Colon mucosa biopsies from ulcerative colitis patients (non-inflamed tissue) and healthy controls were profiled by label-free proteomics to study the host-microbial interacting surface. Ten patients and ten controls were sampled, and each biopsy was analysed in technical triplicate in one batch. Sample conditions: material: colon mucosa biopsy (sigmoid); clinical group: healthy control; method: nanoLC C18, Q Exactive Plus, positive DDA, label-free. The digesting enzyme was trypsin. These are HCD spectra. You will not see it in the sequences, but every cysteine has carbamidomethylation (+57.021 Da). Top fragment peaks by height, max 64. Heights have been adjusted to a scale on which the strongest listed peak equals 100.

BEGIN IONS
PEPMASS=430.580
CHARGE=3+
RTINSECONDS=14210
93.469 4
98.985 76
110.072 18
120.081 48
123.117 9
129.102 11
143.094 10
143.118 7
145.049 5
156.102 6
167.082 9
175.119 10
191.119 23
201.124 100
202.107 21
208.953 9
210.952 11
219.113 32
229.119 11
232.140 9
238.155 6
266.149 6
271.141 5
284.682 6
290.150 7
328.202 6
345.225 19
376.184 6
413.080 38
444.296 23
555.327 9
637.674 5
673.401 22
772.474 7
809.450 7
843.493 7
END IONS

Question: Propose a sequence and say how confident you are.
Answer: DIFAAVTQVLGR [firm, 99%]

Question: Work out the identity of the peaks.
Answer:
120.081  imm. F
175.119  y1
191.119  internal FA-CO
201.124  a2
219.113  internal FA
229.119  b2
232.140  y2
290.150  internal FAA
328.202  y3-NH3
345.225  y3
376.184  b3
444.296  y4
555.327  y5-NH3
673.401  y6
772.474  y7

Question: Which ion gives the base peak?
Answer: The ion a2 accounts for m/z 201.124: the first 2 residues (DI), charge 1+, minus CO.

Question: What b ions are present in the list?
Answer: b2 and b3.

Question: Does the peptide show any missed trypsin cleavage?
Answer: None.